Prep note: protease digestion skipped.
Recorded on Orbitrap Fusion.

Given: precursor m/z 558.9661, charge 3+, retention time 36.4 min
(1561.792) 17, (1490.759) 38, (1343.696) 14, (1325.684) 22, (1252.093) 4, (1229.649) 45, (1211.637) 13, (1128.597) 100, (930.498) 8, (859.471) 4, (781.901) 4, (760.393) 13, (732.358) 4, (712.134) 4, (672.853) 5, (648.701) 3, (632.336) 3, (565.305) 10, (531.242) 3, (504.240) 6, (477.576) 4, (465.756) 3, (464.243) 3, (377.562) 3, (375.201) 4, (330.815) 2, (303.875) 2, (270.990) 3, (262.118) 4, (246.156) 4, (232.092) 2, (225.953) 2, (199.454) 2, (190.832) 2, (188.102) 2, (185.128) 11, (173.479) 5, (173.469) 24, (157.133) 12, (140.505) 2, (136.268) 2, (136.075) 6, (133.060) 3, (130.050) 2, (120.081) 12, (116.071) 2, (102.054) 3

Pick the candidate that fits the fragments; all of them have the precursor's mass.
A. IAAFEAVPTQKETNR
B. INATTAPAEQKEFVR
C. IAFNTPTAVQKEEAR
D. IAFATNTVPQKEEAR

(C)

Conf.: secure
Assignments: 102.054 is imm E, 120.081 is imm F, 157.133 is a2, 185.128 is b2, 188.102 is y3(2+), 246.156 is y2, 262.118 is int FN, 375.201 is y3, 465.756 is y8(2+), 504.240 is y4, 632.336 is y5, 760.393 is y6, 930.498 is y8, 1128.597 is y10, 1211.637 is y11-H2O, 1229.649 is y11, 1325.684 is y12-H2O, 1343.696 is y12, 1490.759 is y13, 1561.792 is y14